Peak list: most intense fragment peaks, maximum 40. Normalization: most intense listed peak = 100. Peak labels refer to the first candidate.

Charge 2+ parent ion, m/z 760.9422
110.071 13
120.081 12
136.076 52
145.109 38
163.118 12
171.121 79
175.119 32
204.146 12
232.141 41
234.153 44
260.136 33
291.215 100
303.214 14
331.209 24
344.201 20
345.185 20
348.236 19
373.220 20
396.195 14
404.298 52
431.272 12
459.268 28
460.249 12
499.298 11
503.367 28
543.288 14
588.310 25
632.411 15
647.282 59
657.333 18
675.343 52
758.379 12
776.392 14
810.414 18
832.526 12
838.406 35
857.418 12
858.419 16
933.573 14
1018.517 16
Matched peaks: 291.215 is y1, 404.298 is y2, 503.367 is y3, 632.411 is y4, 832.526 is y6, 933.573 is y7, 232.141 is b1, 331.209 is b2, 459.268 is b3, 588.310 is b4, 776.392 is b6, 1018.517 is b8, 758.379 is b6-18, 204.146 is a1, 303.214 is a2, 431.272 is a3, 145.109 is intact tag
Ranking: {"[iTRAQ4plex]-SVQETSLEVLK[iTRAQ4plex]": "very high"}
Mods: an iTRAQ 4-plex tag on the N-terminus and an iTRAQ 4-plex tag on K11
Monoisotopic mass: 1519.8701 Da
Matched intensity: 43%
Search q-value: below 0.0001

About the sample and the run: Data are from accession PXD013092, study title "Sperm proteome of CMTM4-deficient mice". This one is from Mus musculus. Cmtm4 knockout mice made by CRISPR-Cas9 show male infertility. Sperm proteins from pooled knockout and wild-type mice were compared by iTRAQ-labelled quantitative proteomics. The enzyme used for digestion was trypsin. Note that the instrument was Q Exactive.